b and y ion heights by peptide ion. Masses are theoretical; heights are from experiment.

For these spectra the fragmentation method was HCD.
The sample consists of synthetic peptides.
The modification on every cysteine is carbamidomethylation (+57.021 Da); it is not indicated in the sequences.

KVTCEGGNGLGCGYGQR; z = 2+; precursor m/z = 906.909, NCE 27
• (175.119,0.725) (y1)
• (360.199,0.245) (y3)
• (580.284,0.226) (y5)
• (618.292,0.399) (b5)
• (793.328,0.572) (y15++)
• (797.336,0.597) (y7)
• (967.441,0.258) (y9)
• (1138.506,0.377) (y11)
• (1195.527,1.000) (y12)
• (1324.570,0.298) (y13)
• (1484.600,0.480) (y14)
• (1585.648,0.547) (y15)
• (1684.717,0.262) (y16)

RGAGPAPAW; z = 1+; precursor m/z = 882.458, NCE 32
• (214.130,0.095) (b2)
• (276.134,0.239) (y2)
• (285.167,0.164) (b3)
• (342.188,0.280) (b4)
• (373.187,1.000) (y3)
• (510.278,0.250) (b6)
• (598.298,0.150) (y6)
• (678.368,0.365) (b8)
• (726.357,0.246) (y8)

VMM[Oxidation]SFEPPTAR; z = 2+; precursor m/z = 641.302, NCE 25
• (175.119,0.060) (y1)
• (231.116,0.075) (b2)
• (246.156,0.015) (y2)
• (271.158,0.013) (y5++)
• (378.152,0.181) (b3)
• (444.257,0.062) (y4)
• (465.184,0.084) (b4)
• (526.247,0.223) (y9++)
• (541.309,1.000) (y5)
• (591.768,0.179) (y10++)
• (612.252,0.066) (b5)
• (670.352,0.388) (y6)
• (741.295,0.119) (b6)
• (817.420,0.277) (y7)
• (904.452,0.516) (y8)
• (1051.488,0.120) (y9)

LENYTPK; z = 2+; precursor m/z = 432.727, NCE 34
• (147.113,0.331) (y1)
• (243.134,0.224) (b2)
• (244.166,1.000) (y2)
• (345.213,0.156) (y3)
• (508.277,0.044) (y4)
• (622.320,0.409) (y5)
• (751.362,0.365) (y6)

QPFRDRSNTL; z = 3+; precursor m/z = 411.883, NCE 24
• (132.102,1.000) (y1)
• (233.150,0.249) (y2)
• (265.148,0.074) (b4++)
• (353.180,0.291) (y6++)
• (431.230,0.079) (y7++)
• (444.228,0.178) (b7++)
• (501.249,0.099) (b8++)
• (504.765,0.245) (y8++)
• (551.773,0.490) (b9++)
• (553.291,0.890) (y9++)
• (590.326,0.074) (y5)

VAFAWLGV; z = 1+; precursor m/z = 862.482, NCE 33
• (118.086,0.011) (y1)
• (171.113,0.250) (b2)
• (175.108,0.038) (y2)
• (288.192,0.111) (y3)
• (318.181,1.000) (b3)
• (389.218,0.612) (b4)
• (474.271,0.040) (y4)
• (575.298,0.361) (b5)
• (688.382,0.238) (b6)
• (745.403,0.043) (b7)